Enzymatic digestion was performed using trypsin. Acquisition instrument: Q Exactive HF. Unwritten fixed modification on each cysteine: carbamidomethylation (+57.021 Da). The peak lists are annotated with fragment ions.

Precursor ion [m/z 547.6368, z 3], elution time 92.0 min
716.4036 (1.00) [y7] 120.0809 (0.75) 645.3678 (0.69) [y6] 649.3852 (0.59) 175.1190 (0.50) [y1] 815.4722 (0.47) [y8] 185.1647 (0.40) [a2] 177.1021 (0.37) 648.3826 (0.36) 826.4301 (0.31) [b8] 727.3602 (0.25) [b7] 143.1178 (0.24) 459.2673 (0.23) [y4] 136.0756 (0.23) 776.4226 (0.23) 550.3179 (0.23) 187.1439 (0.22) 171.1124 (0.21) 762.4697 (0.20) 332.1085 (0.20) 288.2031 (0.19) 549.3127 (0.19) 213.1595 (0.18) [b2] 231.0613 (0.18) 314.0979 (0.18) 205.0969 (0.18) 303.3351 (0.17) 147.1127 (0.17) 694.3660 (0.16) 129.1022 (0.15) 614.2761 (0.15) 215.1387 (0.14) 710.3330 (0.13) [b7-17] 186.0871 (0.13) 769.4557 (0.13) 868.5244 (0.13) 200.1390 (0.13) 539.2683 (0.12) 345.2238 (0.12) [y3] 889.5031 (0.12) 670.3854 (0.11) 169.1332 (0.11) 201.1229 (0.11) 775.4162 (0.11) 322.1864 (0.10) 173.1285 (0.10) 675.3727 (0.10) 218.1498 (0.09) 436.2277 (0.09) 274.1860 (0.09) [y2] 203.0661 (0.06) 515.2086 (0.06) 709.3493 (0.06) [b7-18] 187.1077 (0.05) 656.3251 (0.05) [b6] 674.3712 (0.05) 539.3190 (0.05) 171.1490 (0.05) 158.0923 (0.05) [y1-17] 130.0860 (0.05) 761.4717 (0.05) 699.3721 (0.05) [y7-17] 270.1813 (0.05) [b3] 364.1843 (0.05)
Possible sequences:
1) VIGQEEAVVAVSNAVR (prob. 99%)
Calculated mass: 1639.8893 Da
Cleavages seen: 11 of 15
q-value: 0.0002
Neutral mass: 1639.889 Da
Residues whose order the peaks leave open: V1-I2, Q4-E6, V11-S12